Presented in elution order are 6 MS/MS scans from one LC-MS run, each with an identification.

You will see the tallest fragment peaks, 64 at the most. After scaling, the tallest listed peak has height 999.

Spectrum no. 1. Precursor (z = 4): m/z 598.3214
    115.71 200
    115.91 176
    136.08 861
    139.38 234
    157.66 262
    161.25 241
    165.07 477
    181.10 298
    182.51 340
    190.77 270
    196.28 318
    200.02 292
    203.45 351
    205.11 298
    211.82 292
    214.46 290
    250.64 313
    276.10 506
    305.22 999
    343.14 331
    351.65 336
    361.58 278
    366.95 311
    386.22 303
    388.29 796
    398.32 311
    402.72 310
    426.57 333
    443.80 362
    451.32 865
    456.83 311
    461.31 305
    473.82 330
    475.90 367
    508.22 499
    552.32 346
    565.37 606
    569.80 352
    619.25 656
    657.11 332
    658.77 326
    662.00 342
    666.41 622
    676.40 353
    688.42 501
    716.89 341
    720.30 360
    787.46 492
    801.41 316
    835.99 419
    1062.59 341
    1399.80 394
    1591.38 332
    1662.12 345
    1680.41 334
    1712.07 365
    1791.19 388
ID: M(ox)QTNQTPPTYNK(tmtpro)TNK(tmtpro)
Est. probability: 99%
Mods: oxidation on M1, a TMTpro tag on K12 and a TMTpro tag on K15
Matched intensity: 31%
Bond coverage: 8 of 14
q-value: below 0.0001
Neutral mass: 2389.256 Da
What each peak is:
    115.71 200 "unknown"
    115.91 176 "unknown"
    136.08 861 "imm. Y"
    139.38 234 "unknown"
    157.66 262 "unknown"
    161.25 241 "unknown"
    165.07 477 "unknown"
    181.10 298 "unknown"
    182.51 340 "unknown"
    190.77 270 "unknown"
    196.28 318 "unknown"
    200.02 292 "unknown"
    203.45 351 "unknown"
    205.11 298 "unknown"
    211.82 292 "unknown"
    214.46 290 "unknown"
    250.64 313 "unknown"
    276.10 506 "b2"
    305.22 999 "cleaved tag"
    343.14 331 "unknown"
    351.65 336 "unknown"
    361.58 278 "unknown"
    366.95 311 "unknown"
    386.22 303 "unknown"
    388.29 796 "unknown"
    398.32 311 "unknown"
    402.72 310 "unknown"
    426.57 333 "unknown"
    443.80 362 "unknown"
    451.32 865 "y1"
    456.83 311 "unknown"
    461.31 305 "unknown"
    473.82 330 "unknown"
    475.90 367 "unknown"
    508.22 499 "unknown"
    552.32 346 "unknown"
    565.37 606 "y2"
    569.80 352 "unknown"
    619.25 656 "b5"
    657.11 332 "unknown"
    658.77 326 "unknown"
    662.00 342 "unknown"
    666.41 622 "y3"
    676.40 353 "unknown"
    688.42 501 "y6^2"
    716.89 341 "unknown"
    720.30 360 "b6"
    787.46 492 "y8^2"
    801.41 316 "unknown"
    835.99 419 "y9^2"
    1062.59 341 "unknown"
    1399.80 394 "unknown"
    1591.38 332 "unknown"
    1662.12 345 "unknown"
    1680.41 334 "unknown"
    1712.07 365 "unknown"
    1791.19 388 "unknown"

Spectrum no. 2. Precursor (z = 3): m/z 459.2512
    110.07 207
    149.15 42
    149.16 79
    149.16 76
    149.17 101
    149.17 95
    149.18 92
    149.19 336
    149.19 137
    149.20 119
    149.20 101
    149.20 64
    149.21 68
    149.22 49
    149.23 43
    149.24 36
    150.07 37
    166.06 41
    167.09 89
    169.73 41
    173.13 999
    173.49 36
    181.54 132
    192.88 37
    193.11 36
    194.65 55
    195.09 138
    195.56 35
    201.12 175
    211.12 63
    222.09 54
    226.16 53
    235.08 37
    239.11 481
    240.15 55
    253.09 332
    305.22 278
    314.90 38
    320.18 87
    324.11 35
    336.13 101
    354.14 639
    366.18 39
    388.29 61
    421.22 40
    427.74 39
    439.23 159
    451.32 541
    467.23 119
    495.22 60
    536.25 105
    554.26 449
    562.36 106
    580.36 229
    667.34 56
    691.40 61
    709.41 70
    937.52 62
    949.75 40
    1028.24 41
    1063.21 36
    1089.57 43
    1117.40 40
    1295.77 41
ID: SITHDIEEK(tmtpro)
Est. probability: 99%
Mods: a TMTpro tag on K9
Matched intensity: 66%
Bond coverage: 6 of 8
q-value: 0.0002
Neutral mass: 1374.732 Da
What each peak is:
    110.07 207 "imm. H"
    149.15 42 "unknown"
    149.16 79 "unknown"
    149.16 76 "unknown"
    149.17 101 "unknown"
    149.17 95 "unknown"
    149.18 92 "unknown"
    149.19 336 "unknown"
    149.19 137 "unknown"
    149.20 119 "unknown"
    149.20 101 "unknown"
    149.20 64 "unknown"
    149.21 68 "unknown"
    149.22 49 "unknown"
    149.23 43 "unknown"
    149.24 36 "unknown"
    150.07 37 "unknown"
    166.06 41 "unknown"
    167.09 89 "unknown"
    169.73 41 "unknown"
    173.13 999 "a2"
    173.49 36 "unknown"
    181.54 132 "unknown"
    192.88 37 "unknown"
    193.11 36 "unknown"
    194.65 55 "unknown"
    195.09 138 "unknown"
    195.56 35 "unknown"
    201.12 175 "b2"
    211.12 63 "int(TH-28)"
    222.09 54 "unknown"
    226.16 53 "y1^2"
    235.08 37 "unknown"
    239.11 481 "int(TH)"
    240.15 55 "unknown"
    253.09 332 "int(HD)"
    305.22 278 "cleaved tag"
    314.90 38 "unknown"
    320.18 87 "unknown"
    324.11 35 "unknown"
    336.13 101 "int(THD-18)"
    354.14 639 "int(THD)"
    366.18 39 "int(HDI)"
    388.29 61 "unknown"
    421.22 40 "b4-18"
    427.74 39 "unknown"
    439.23 159 "b4"
    451.32 541 "y1"
    467.23 119 "int(ITHD)"
    495.22 60 "int(HDIE)"
    536.25 105 "b5-18"
    554.26 449 "b5"
    562.36 106 "y2-18"
    580.36 229 "y2"
    667.34 56 "b6"
    691.40 61 "y3-18"
    709.41 70 "y3"
    937.52 62 "y5"
    949.75 40 "unknown"
    1028.24 41 "unknown"
    1063.21 36 "unknown"
    1089.57 43 "unknown"
    1117.40 40 "unknown"
    1295.77 41 "unknown"

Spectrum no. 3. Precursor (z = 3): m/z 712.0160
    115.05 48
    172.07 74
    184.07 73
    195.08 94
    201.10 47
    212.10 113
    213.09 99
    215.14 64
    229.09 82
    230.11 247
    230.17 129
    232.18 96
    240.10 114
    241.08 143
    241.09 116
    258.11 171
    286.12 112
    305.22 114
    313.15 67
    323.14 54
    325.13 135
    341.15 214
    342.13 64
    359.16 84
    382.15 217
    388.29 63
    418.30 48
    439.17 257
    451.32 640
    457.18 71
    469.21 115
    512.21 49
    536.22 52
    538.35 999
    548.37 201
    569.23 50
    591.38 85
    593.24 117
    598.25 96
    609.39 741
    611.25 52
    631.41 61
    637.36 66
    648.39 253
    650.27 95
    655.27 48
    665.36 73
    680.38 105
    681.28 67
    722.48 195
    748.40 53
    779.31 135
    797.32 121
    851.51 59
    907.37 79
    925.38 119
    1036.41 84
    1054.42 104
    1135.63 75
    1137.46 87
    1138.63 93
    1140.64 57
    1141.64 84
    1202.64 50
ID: GGGGGGGGPGGEQETQELASK(tmtpro)
Est. probability: 99%
Mods: a TMTpro tag on K21
Matched intensity: 71%
Bond coverage: 14 of 20
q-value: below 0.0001
Neutral mass: 2133.026 Da
What each peak is:
    115.05 48 "b2"
    172.07 74 "b3"
    184.07 73 "unknown"
    195.08 94 "unknown"
    201.10 47 "a4"
    212.10 113 "int(GGP)"
    213.09 99 "unknown"
    215.14 64 "unknown"
    229.09 82 "b4"
    230.11 247 "int(TQ)"
    230.17 129 "unknown"
    232.18 96 "unknown"
    240.10 114 "int(EQ-18)"
    241.08 143 "unknown"
    241.09 116 "unknown"
    258.11 171 "int(EQ)"
    286.12 112 "b5"
    305.22 114 "cleaved tag"
    313.15 67 "unknown"
    323.14 54 "unknown"
    325.13 135 "b6-18"
    341.15 214 "int(PGGE)"
    342.13 64 "unknown"
    359.16 84 "int(QET)"
    382.15 217 "b7-18"
    388.29 63 "unknown"
    418.30 48 "unknown"
    439.17 257 "b8-18"
    451.32 640 "y1"
    457.18 71 "b8"
    469.21 115 "int(PGGEQ)"
    512.21 49 "unknown"
    536.22 52 "b9-18"
    538.35 999 "y2"
    548.37 201 "unknown"
    569.23 50 "unknown"
    591.38 85 "y3-18"
    593.24 117 "b10-18"
    598.25 96 "int(PGGEQE)"
    609.39 741 "y3"
    611.25 52 "b10"
    631.41 61 "unknown"
    637.36 66 "unknown"
    648.39 253 "unknown"
    650.27 95 "b11-18"
    655.27 48 "unknown"
    665.36 73 "unknown"
    680.38 105 "unknown"
    681.28 67 "unknown"
    722.48 195 "y4"
    748.40 53 "unknown"
    779.31 135 "b12-18"
    797.32 121 "b12"
    851.51 59 "y5"
    907.37 79 "b13-18"
    925.38 119 "b13"
    1036.41 84 "b14-18"
    1054.42 104 "b14"
    1135.63 75 "unknown"
    1137.46 87 "b15-18"
    1138.63 93 "unknown"
    1140.64 57 "unknown"
    1141.64 84 "unknown"
    1202.64 50 "unknown"

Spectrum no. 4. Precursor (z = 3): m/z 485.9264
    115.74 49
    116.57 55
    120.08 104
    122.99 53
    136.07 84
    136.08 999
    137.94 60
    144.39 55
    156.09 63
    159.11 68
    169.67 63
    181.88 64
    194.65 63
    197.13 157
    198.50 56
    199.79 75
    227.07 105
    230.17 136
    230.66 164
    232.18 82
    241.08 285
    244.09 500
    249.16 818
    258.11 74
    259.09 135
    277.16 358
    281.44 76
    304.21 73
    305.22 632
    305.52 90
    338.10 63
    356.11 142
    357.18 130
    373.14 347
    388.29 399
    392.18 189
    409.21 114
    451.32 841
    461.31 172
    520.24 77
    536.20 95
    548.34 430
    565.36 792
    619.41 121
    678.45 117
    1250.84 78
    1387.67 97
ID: YIDQEELNK(tmtpro)
Est. probability: 99%
Mods: a TMTpro tag on K9
Matched intensity: 69%
Bond coverage: 6 of 8
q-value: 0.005
Neutral mass: 1454.757 Da
What each peak is:
    115.74 49 "unknown"
    116.57 55 "unknown"
    120.08 104 "unknown"
    122.99 53 "unknown"
    136.07 84 "unknown"
    136.08 999 "imm. Y"
    137.94 60 "unknown"
    144.39 55 "unknown"
    156.09 63 "unknown"
    159.11 68 "unknown"
    169.67 63 "unknown"
    181.88 64 "unknown"
    194.65 63 "unknown"
    197.13 157 "unknown"
    198.50 56 "unknown"
    199.79 75 "unknown"
    227.07 105 "unknown"
    230.17 136 "unknown"
    230.66 164 "unknown"
    232.18 82 "unknown"
    241.08 285 "int(EE-18)"
    244.09 500 "int(DQ)"
    249.16 818 "a2"
    258.11 74 "int(QE)"
    259.09 135 "int(EE)"
    277.16 358 "b2"
    281.44 76 "unknown"
    304.21 73 "unknown"
    305.22 632 "cleaved tag"
    305.52 90 "unknown"
    338.10 63 "unknown"
    356.11 142 "unknown"
    357.18 130 "int(IDQ)"
    373.14 347 "int(DQE)"
    388.29 399 "unknown"
    392.18 189 "b3"
    409.21 114 "unknown"
    451.32 841 "y1"
    461.31 172 "unknown"
    520.24 77 "b4"
    536.20 95 "unknown"
    548.34 430 "y2-17"
    565.36 792 "y2"
    619.41 121 "unknown"
    678.45 117 "y3"
    1250.84 78 "unknown"
    1387.67 97 "unknown"

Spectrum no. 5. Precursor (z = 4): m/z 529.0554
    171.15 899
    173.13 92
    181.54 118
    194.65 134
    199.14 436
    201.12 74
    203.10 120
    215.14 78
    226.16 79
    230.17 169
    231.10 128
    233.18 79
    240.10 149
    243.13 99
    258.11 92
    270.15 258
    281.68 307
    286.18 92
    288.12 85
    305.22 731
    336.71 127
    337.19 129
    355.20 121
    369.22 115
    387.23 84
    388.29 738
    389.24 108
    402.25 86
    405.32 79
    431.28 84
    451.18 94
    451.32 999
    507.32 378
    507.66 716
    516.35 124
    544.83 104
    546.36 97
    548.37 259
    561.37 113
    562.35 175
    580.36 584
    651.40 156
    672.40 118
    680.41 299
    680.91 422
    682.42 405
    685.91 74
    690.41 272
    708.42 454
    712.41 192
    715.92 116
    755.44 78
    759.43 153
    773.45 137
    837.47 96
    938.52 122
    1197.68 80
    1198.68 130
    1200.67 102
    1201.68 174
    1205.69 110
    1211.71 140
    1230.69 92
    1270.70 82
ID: VVSSIEQK(tmtpro)TEGAEK(tmtpro)
Est. probability: 99%
Mods: a TMTpro tag on K8 and a TMTpro tag on K14
Matched intensity: 44%
Bond coverage: 9 of 13
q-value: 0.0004
Neutral mass: 2112.192 Da
What each peak is:
    171.15 899 "a2"
    173.13 92 "unknown"
    181.54 118 "unknown"
    194.65 134 "unknown"
    199.14 436 "b2"
    201.12 74 "unknown"
    203.10 120 "unknown"
    215.14 78 "unknown"
    226.16 79 "y1^2"
    230.17 169 "unknown"
    231.10 128 "unknown"
    233.18 79 "unknown"
    240.10 149 "int(EGA-18)"
    243.13 99 "unknown"
    258.11 92 "int(EGA)"
    270.15 258 "unknown"
    281.68 307 "y2-18^2"
    286.18 92 "b3"
    288.12 85 "int(TEG)"
    305.22 731 "cleaved tag"
    336.71 127 "unknown"
    337.19 129 "unknown"
    355.20 121 "b4-18"
    369.22 115 "unknown"
    387.23 84 "int(VSSI)"
    388.29 738 "unknown"
    389.24 108 "unknown"
    402.25 86 "unknown"
    405.32 79 "unknown"
    431.28 84 "unknown"
    451.18 94 "unknown"
    451.32 999 "y1"
    507.32 378 "unknown"
    507.66 716 "unknown"
    516.35 124 "unknown"
    544.83 104 "unknown"
    546.36 97 "unknown"
    548.37 259 "unknown"
    561.37 113 "unknown"
    562.35 175 "y2-18"
    580.36 584 "y2"
    651.40 156 "y3"
    672.40 118 "unknown"
    680.41 299 "unknown"
    680.91 422 "unknown"
    682.42 405 "unknown"
    685.91 74 "y7^2"
    690.41 272 "y4-18"
    708.42 454 "y4"
    712.41 192 "unknown"
    715.92 116 "unknown"
    755.44 78 "unknown"
    759.43 153 "unknown"
    773.45 137 "unknown"
    837.47 96 "y5"
    938.52 122 "y6"
    1197.68 80 "unknown"
    1198.68 130 "unknown"
    1200.67 102 "unknown"
    1201.68 174 "unknown"
    1205.69 110 "unknown"
    1211.71 140 "unknown"
    1230.69 92 "unknown"
    1270.70 82 "unknown"

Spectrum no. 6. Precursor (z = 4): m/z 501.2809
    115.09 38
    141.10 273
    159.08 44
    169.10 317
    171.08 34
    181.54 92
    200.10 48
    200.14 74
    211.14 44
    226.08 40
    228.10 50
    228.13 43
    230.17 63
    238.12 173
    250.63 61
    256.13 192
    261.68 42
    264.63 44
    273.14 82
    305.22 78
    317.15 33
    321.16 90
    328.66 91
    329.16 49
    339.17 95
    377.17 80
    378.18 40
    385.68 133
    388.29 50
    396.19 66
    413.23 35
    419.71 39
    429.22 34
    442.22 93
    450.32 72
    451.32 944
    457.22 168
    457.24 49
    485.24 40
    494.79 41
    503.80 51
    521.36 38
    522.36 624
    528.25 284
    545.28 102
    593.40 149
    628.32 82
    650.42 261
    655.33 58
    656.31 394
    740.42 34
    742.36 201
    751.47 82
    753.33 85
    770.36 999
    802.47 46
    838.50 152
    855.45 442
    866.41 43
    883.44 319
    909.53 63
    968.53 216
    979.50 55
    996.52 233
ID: DGRGAAQNIIPASTGAAK(tmtpro)
Est. probability: 99%
Mods: a TMTpro tag on K18
Matched intensity: 86%
Bond coverage: 14 of 17
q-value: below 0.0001
Neutral mass: 2001.094 Da
What each peak is:
    115.09 38 "unknown"
    141.10 273 "int(PA-28)"
    159.08 44 "int(AS)"
    169.10 317 "int(PA)"
    171.08 34 "unknown"
    181.54 92 "unknown"
    200.10 48 "int(AQ)"
    200.14 74 "int(NI-28)"
    211.14 44 "int(IP)"
    226.08 40 "unknown"
    228.10 50 "unknown"
    228.13 43 "int(NI)"
    230.17 63 "unknown"
    238.12 173 "int(PAS-18)"
    250.63 61 "unknown"
    256.13 192 "int(PAS)"
    261.68 42 "y2^2"
    264.63 44 "b6^2"
    273.14 82 "unknown"
    305.22 78 "cleaved tag"
    317.15 33 "int(ASTG)"
    321.16 90 "unknown"
    328.66 91 "b7^2"
    329.16 49 "b3"
    339.17 95 "unknown"
    377.17 80 "b8-17^2"
    378.18 40 "unknown"
    385.68 133 "b8^2"
    388.29 50 "unknown"
    396.19 66 "unknown"
    413.23 35 "unknown"
    419.71 39 "unknown"
    429.22 34 "a5"
    442.22 93 "b9^2"
    450.32 72 "unknown"
    451.32 944 "y1"
    457.22 168 "b5"
    457.24 49 "unknown"
    485.24 40 "int(PASTGA)"
    494.79 41 "y8-18^2"
    503.80 51 "y8^2"
    521.36 38 "unknown"
    522.36 624 "y2"
    528.25 284 "b6"
    545.28 102 "unknown"
    593.40 149 "y3"
    628.32 82 "a7"
    650.42 261 "y4"
    655.33 58 "unknown"
    656.31 394 "b7"
    740.42 34 "unknown"
    742.36 201 "a8"
    751.47 82 "y5"
    753.33 85 "b8-17"
    770.36 999 "b8"
    802.47 46 "unknown"
    838.50 152 "y6"
    855.45 442 "a9"
    866.41 43 "b9-17"
    883.44 319 "b9"
    909.53 63 "y7"
    968.53 216 "a10"
    979.50 55 "b10-17"
    996.52 233 "b10"

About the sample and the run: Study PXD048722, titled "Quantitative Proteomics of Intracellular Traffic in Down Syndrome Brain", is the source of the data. This one is from Mus musculus. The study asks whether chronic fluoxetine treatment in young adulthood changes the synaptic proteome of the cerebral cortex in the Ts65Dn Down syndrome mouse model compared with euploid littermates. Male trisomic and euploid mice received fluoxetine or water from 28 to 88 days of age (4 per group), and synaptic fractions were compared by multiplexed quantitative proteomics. Experimental condition: strain: Ts65Dn x B6C3F1 offspring; material: cerebral cortex synaptic fraction; extract: Triton-insoluble synaptic fraction. Enzyme: trypsin. Data were collected on Orbitrap Fusion.